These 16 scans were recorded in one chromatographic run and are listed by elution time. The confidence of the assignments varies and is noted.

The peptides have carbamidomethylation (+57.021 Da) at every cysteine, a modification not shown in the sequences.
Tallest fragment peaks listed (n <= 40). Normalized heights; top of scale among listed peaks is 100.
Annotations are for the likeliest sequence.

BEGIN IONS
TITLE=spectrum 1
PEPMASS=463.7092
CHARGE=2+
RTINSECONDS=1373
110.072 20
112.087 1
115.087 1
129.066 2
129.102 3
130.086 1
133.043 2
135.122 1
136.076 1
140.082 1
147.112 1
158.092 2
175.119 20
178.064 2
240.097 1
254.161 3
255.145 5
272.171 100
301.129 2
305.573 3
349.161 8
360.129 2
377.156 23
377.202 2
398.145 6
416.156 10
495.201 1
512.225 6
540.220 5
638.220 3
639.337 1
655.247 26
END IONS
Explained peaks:
175.119,y1+ +R
272.171,y2+ +P
240.097,b2+ +[Gln->pyro-Glu]-QQ
377.156,b3+ +H
540.220,b4+ +Y
655.247,b5+ +D
158.092,y1-NH3+
254.161,y2-H2O+
255.145,y2-NH3+
360.129,b3-NH3+
638.220,b5-NH3+
349.161,a3+
512.225,a4+
301.129,internal HY
416.156,internal HYD
110.072,immonium H
112.087,immonium R-NH3
136.076,immonium Y
Top candidate: [Gln->pyro-Glu]-QQHYDPR 0.99
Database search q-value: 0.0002
Precursor neutral mass: 925.404 Da

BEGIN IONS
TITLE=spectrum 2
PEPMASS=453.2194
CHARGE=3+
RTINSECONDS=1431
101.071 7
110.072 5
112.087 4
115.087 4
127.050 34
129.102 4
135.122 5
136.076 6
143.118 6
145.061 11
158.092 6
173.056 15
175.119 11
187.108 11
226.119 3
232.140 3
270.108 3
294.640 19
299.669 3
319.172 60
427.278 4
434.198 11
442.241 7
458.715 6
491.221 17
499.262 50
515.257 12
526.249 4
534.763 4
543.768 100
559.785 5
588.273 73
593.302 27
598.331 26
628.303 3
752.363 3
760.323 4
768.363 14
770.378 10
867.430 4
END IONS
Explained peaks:
175.119,y1+ +R
232.140,y2+ +G
319.172,y3+ +S
434.198,y4+ +D
491.221,y5+ +G
588.273,y6+ +P
294.640,y6++
760.323,y8+ +GD
458.715,y9++ +R
515.257,y10++ +I
543.768,y11++ +G
593.302,y12++ +V
173.056,b2+ +GD
598.331,b6+
299.669,b6++
770.378,b8+ +GD
867.430,b9+ +P
158.092,y1-NH3+
534.763,y11-H2O++
752.363,b8-H2O+
145.061,a2+
270.108,internal GDP
442.241,internal IRGD
112.087,immonium R-NH3
Top candidate: GDVGIRGDPGDSGR 0.99
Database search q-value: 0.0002
Precursor neutral mass: 1356.636 Da

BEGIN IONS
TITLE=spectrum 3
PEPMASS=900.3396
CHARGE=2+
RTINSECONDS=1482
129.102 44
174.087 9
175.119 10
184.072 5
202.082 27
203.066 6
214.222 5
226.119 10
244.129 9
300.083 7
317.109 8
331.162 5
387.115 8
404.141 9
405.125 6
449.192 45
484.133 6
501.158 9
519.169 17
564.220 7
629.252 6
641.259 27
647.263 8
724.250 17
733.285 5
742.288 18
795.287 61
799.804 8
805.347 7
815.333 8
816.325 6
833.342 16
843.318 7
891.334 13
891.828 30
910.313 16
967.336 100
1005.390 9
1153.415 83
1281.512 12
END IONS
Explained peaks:
175.119,y1+ +R
449.192,y3+ +NC
564.220,y4+ +D
724.250,y5+ +C
795.287,y6+ +A
910.313,y7+ +D
967.336,y8+ +G
1153.415,y9+ +W
1281.512,y10+ +K
641.259,y10++
742.288,y12++ +SD
799.804,y13++ +D
843.318,y14++ +S
202.082,b2+ +NS
317.109,b3+ +D
404.141,b4+ +S
519.169,b5+ +D
647.263,b6+ +K
833.342,b7+ +W
1005.390,b9+ +GD
733.285,y12-H2O++
184.072,b2-H2O+
300.083,b3-NH3+
387.115,b4-NH3+
501.158,b5-H2O+
629.252,b6-H2O+
815.333,b7-H2O+
174.087,a2+
805.347,a7+
891.334,prec-H2O++
891.828,prec-NH3++
203.066,internal SD
244.129,internal DK
331.162,internal SDK
405.125,internal SDSD
Top candidate: NSDSDKWGDACDNCR 0.99
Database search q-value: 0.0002
Precursor neutral mass: 1798.665 Da

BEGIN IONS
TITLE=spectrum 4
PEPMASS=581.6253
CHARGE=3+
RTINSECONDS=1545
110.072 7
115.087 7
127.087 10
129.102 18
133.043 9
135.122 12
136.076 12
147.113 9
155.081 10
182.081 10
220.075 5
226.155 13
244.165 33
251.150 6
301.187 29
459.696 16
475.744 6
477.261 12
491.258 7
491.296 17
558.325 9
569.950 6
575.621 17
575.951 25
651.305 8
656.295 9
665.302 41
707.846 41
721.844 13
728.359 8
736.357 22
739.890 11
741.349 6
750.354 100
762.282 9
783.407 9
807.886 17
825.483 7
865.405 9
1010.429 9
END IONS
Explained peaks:
147.113,y1+ +K
244.165,y2+ +P
301.187,y3+ +G
558.325,y6+ +GSI
825.483,y9+ +GPI
491.296,y10++ +R
762.282,b7+
459.696,b8++ +R
665.302,b13++
721.844,b14++ +I
750.354,b15++ +G
129.102,y1-H2O+
226.155,y2-H2O+
739.890,y15-NH3++
783.407,y16-NH3++
656.295,b13-H2O++
741.349,b15-H2O++
133.043,a1+
220.075,a2+
575.621,prec-H2O+++
575.951,prec-NH3+++
127.087,internal GP-CO
155.081,internal GP
Top candidate: CSGERGDRGPIGSIGPK 0.90
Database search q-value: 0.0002
Precursor neutral mass: 1741.854 Da

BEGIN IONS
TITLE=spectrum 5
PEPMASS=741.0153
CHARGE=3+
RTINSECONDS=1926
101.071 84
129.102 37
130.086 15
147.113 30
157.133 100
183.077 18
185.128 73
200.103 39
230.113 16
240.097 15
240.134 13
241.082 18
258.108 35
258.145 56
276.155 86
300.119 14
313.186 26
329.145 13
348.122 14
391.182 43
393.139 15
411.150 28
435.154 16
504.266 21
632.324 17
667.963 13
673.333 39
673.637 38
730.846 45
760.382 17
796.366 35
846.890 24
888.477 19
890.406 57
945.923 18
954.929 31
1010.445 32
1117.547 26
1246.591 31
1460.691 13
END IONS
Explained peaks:
147.113,y1+ +K
276.155,y2+ +E
391.182,y3+ +D
504.266,y4+ +L
632.324,y5+ +Q
760.382,y6+ +Q
888.477,y7+ +K
1117.547,y9+ +ND
1246.591,y10+ +E
673.333,y11++ +V
1460.691,y12+ +D
730.846,y12++
796.366,y13++ +M
846.890,y14++ +T
890.406,y15++ +S
954.929,y16++ +E
185.128,b2+ +LA
313.186,b3+ +Q
129.102,y1-H2O+
130.086,y1-NH3+
258.145,y2-H2O+
945.923,y16-H2O++
1010.445,y17-NH3++
157.133,a2+
200.103,internal AQ
230.113,internal QE-CO
240.097,internal QE-H2O
258.108,internal QE
329.145,internal AQE
348.122,internal TMD
435.154,internal STMD
101.071,immonium Q
Top candidate: LAQESTMDVENDKQQLDEK 0.99
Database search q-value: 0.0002
Precursor neutral mass: 2220.024 Da

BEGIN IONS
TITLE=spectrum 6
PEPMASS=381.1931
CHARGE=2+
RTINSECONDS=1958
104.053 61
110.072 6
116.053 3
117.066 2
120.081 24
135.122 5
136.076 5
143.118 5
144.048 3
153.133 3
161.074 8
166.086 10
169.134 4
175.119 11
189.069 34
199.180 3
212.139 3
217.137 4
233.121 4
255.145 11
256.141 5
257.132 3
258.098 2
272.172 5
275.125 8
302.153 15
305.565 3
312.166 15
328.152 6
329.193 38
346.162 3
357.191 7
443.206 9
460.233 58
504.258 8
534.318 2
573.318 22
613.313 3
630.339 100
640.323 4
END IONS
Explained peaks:
175.119,y1+ +R
272.172,y2+ +P
573.318,y5+ +AMV
630.339,y6+ +G
189.069,b2+ +MG
255.145,y2-NH3+
613.313,y6-NH3+
161.074,a2+
302.153,internal AMV
104.053,immonium M
Top candidate: MGAMVPR 0.90
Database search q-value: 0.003
Precursor neutral mass: 760.372 Da

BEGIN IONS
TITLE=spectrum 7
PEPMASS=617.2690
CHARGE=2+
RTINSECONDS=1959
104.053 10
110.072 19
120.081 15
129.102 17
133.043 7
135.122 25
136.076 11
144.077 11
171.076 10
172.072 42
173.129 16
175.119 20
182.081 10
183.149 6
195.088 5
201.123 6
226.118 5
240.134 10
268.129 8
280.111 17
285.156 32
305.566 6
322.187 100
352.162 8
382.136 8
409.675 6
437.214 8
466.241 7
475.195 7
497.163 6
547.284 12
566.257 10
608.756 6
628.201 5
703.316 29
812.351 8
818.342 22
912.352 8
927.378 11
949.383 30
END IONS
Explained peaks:
175.119,y1+ +R
322.187,y2+ +F
437.214,y3+ +D
566.257,y4+ +E
703.316,y5+ +H
352.162,y5++
818.342,y6+ +D
409.675,y6++
949.383,y7+ +M
475.195,y7++
172.072,b2+ +NG
285.156,b3+ +L
912.352,b8+
268.129,b3-NH3+
144.077,a2+
608.756,prec-NH3++
382.136,internal DHE
497.163,internal DHED
104.053,immonium M
110.072,immonium H
120.081,immonium F
Top candidate: NGLMDHEDFR 0.99
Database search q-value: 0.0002
Precursor neutral mass: 1232.523 Da

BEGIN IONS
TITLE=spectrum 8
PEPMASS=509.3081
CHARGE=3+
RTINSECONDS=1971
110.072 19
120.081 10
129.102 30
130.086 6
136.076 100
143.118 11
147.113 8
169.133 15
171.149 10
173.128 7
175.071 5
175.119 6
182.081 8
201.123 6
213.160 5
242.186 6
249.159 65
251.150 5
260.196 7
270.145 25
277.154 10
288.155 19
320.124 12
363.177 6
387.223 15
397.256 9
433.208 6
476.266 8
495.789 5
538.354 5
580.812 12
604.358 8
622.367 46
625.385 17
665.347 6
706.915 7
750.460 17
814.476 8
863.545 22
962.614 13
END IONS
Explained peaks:
147.113,y1+ +K
260.196,y2+ +I
397.256,y3+ +H
622.367,y5+ +PQ
750.460,y6+ +K
863.545,y7+ +L
962.614,y8+ +V
538.354,y9++ +I
625.385,y11++ +SS
706.915,y12++ +Y
277.154,b2+ +LY
129.102,y1-H2O+
130.086,y1-NH3+
242.186,y2-H2O+
433.208,b4-H2O+
249.159,a2+
173.128,internal SI-CO
175.071,internal SS
201.123,internal SI
213.160,internal IV
251.150,internal HI
270.145,internal SSI-H2O
288.155,internal SSI
363.177,internal PQH
387.223,internal SSIV
110.072,immonium H
136.076,immonium Y
Top candidate: LYSSIVLKPQHIK 0.99
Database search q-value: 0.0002
Precursor neutral mass: 1524.902 Da

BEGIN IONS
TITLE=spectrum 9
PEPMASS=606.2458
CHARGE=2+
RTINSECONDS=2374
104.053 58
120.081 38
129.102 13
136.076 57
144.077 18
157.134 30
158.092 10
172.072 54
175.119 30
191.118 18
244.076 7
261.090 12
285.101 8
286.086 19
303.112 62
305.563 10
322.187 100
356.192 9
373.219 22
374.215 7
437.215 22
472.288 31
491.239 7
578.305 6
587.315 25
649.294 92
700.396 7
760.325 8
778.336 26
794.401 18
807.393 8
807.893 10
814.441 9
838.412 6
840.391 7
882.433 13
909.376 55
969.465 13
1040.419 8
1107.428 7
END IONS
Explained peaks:
175.119,y1+ +R
322.187,y2+ +F
437.215,y3+ +D
649.294,y5+ +PD
778.336,y6+ +E
909.376,y7+ +M
1040.419,y8+ +M
172.072,b2+ +NG
303.112,b3+ +M
158.092,y1-NH3+
760.325,y6-H2O+
285.101,b3-H2O+
286.086,b3-NH3+
144.077,a2+
261.090,internal ME
104.053,immonium M
120.081,immonium F
Top candidate: NGMMEPDDFR 0.99
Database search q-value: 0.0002
Precursor neutral mass: 1210.477 Da

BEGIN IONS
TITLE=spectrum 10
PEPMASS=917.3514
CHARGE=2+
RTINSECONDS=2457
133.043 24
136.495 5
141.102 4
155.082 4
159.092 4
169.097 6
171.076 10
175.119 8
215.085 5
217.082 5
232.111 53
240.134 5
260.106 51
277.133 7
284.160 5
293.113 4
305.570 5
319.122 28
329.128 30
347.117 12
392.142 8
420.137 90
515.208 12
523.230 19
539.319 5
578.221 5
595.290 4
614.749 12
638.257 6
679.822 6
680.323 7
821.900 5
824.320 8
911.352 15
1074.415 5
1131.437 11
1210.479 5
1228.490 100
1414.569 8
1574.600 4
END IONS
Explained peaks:
175.119,y1+ +R
523.230,y4+ +CST
638.257,y5+ +D
824.320,y7+ +GE
911.352,y8+ +S
1074.415,y9+ +Y
1131.437,y10+ +G
1228.490,y11+ +P
614.749,y11++
1414.569,y12+ +W
1574.600,y13+ +C
260.106,b2+ +CV
420.137,b3+ +C
1210.479,y11-H2O+
133.043,a1+
232.111,a2+
392.142,a3+
155.082,internal PG
319.122,internal CW-CO
347.117,internal CW
159.092,immonium W
Top candidate: CVCWPGYSGEDCSTR 0.99
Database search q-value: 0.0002
Precursor neutral mass: 1832.688 Da

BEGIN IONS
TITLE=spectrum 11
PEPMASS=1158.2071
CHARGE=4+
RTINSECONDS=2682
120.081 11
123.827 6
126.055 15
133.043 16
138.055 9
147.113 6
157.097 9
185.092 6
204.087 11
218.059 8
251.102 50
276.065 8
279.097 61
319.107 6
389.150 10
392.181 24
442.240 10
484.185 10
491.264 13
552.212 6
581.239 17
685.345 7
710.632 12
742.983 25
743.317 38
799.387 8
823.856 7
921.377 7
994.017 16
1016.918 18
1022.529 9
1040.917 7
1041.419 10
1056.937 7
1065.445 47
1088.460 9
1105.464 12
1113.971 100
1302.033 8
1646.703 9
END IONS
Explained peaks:
147.113,y1+ +K
491.264,y4+ +CAL
685.345,y6+ +GH
799.387,y7+ +N
1088.460,y9+ +CE
1646.703,y14+
823.856,y14++
1016.918,y17++ +PCE
1065.445,y18++ +P
710.632,y18+++
1113.971,y19++ +P
742.983,y19+++
279.097,b2+ +DY
392.181,b3+ +L
552.212,b4+ +C
1056.937,y18-NH3++
1105.464,y19-NH3++
251.102,a2+
157.097,internal SP-CO
185.092,internal SP
218.059,internal GC
276.065,internal CD
319.107,internal CAS
389.150,internal LCD
484.185,internal PPCE
581.239,internal PPPCE
120.081,immonium F
133.043,immonium C(cam)
743.317,y19+++ 13C
Top candidate: DYLCDGQEDCRDGSDELGCASPPPCEPNEFACENGHCALK 0.90
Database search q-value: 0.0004
Precursor neutral mass: 4628.799 Da

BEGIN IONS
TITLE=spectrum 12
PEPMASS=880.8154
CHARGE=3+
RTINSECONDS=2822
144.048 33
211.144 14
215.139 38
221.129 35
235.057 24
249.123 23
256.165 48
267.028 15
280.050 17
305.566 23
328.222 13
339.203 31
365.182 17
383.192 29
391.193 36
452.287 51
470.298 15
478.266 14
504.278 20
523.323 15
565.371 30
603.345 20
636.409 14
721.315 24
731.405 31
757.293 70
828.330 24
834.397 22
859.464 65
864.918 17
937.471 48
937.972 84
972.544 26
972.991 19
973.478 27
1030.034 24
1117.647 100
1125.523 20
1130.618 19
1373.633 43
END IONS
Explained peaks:
1117.647,y9+
937.471,y16++
972.991,y17++ +A
256.165,b3+ +AAL
470.298,b5+ +LT
452.287,b5-H2O+
565.371,b6-H2O+
328.222,internal LLT
339.203,internal LAPG
937.972,y16++ 13C
Top candidate: AALLTILAPGQQACDPRPQEHLIK 0.60
Precursor neutral mass: 2639.424 Da

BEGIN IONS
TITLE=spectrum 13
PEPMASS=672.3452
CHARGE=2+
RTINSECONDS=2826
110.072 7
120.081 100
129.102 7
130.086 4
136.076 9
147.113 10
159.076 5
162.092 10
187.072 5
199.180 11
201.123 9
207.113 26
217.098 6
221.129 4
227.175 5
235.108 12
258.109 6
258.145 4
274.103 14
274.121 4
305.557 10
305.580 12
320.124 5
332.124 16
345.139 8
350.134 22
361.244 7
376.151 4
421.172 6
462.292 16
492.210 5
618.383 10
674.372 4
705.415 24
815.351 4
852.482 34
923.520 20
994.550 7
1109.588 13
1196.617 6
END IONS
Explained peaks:
147.113,y1+ +K
361.244,y3+ +TL
462.292,y4+ +T
618.383,y6+ +GV
705.415,y7+ +S
852.482,y8+ +F
923.520,y9+ +A
994.550,y10+ +A
1109.588,y11+ +D
1196.617,y12+ +S
235.108,b2+ +FS
350.134,b3+ +D
421.172,b4+ +A
492.210,b5+ +A
129.102,y1-H2O+
130.086,y1-NH3+
217.098,b2-H2O+
332.124,b3-H2O+
207.113,a2+
159.076,internal DA-CO
187.072,internal DA
201.123,internal VT
258.109,internal DAA
258.145,internal GVT
274.103,internal SDA
345.139,internal SDAA
120.081,immonium F
Top candidate: FSDAAFSGVTTLK 0.99
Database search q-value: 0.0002
Precursor neutral mass: 1342.676 Da

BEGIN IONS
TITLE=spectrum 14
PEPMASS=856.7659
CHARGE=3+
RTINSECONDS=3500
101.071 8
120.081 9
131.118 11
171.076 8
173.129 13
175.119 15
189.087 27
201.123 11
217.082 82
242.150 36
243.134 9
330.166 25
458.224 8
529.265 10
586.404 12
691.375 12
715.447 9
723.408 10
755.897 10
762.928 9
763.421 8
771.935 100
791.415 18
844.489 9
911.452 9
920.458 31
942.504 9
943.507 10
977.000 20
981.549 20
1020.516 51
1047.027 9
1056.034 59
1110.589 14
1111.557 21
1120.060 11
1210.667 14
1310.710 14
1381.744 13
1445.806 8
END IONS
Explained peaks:
175.119,y1+ +R
586.404,y5+
715.447,y6+ +E
844.489,y7+ +E
981.549,y8+ +H
1110.589,y9+ +E
1310.710,y11+ +SL
1381.744,y12+ +A
691.375,y12++
755.897,y13++ +E
791.415,y14++ +A
920.458,y16++ +EE
977.000,y17++ +L
1020.516,y18++ +S
1056.034,y19++ +A
1120.060,y20++ +Q
217.082,b2+ +SE
330.166,b3+ +L
458.224,b4+ +Q
529.265,b5+ +A
911.452,y16-H2O++
1047.027,y19-H2O++
1111.557,y20-NH3++
189.087,a2+
173.129,internal SL-CO
201.123,internal SL
242.150,internal LQ
243.134,internal EL
101.071,immonium Q
Top candidate: SELQASLEEAEASLEHEEGKILR 0.99
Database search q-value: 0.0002
Precursor neutral mass: 2567.276 Da

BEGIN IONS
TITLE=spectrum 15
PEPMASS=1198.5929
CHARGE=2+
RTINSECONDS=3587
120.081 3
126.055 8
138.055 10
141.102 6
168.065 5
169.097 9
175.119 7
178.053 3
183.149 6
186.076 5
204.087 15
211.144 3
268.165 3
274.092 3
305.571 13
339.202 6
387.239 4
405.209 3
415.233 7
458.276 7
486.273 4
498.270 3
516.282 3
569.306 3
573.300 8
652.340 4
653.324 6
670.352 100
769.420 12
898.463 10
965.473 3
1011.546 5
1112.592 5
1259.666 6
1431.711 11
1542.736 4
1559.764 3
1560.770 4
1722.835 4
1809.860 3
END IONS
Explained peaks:
175.119,y1+ +R
405.209,y3+ +TE
573.300,y5+ +PA
670.352,y6+ +P
769.420,y7+ +V
898.463,y8+ +E
1011.546,y9+ +I
1112.592,y10+ +T
1259.666,y11+ +F
1431.711,y13+ +GD
1559.764,y14+ +Q
1722.835,y15+ +Y
1809.860,y16+ +S
169.097,b2+ +AP
339.202,b4+ +IG
486.273,b5+ +F
965.473,b9+
652.340,y6-H2O+
653.324,y6-NH3+
1542.736,y14-NH3+
569.306,b6-H2O+
141.102,a2+
458.276,a5+
183.149,internal PI-CO
211.144,internal PI
268.165,internal PIG
415.233,internal PIGF
516.282,internal PIGFT
120.081,immonium F
1560.770,y14+ 13C
Top candidate: APIGFTSYQGDFTIEVPPATER 0.99
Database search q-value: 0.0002
Precursor neutral mass: 2395.171 Da

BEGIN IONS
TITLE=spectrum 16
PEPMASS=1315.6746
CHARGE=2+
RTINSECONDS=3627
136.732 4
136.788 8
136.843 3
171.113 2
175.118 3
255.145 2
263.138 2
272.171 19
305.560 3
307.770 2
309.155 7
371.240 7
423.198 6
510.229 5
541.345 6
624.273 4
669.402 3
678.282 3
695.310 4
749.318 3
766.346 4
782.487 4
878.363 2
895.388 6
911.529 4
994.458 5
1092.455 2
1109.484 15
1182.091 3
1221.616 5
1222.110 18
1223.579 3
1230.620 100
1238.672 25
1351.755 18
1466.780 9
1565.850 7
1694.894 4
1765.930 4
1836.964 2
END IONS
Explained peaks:
175.118,y1+ +R
272.171,y2+ +P
371.240,y3+ +V
541.345,y5+ +GL
669.402,y6+ +Q
782.487,y7+ +L
911.529,y8+ +E
1238.672,y11+ +PTE
1351.755,y12+ +L
1466.780,y13+ +D
1565.850,y14+ +V
1694.894,y15+ +E
1765.930,y16+ +A
1836.964,y17+ +A
1182.091,y22++
1230.620,y23++ +P
171.113,b2+ +AV
255.145,y2-NH3+
1221.616,y23-H2O++
1222.110,y23-NH3++
309.155,internal PPN
423.198,internal PPNN
510.229,internal PPNNS
624.273,internal PPNNSN
Top candidate: AVPPNNSNAAEVDLPTEELQGLVPR 0.99
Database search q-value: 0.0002
Precursor neutral mass: 2629.335 Da

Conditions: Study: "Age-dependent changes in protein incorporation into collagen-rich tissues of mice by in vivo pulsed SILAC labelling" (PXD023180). Organism: Mus musculus. Conditions of this sample: treatment: pulsed SILAC heavy lysine diet. Proteolysis was carried out with trypsin. How were the ions fragmented? By HCD.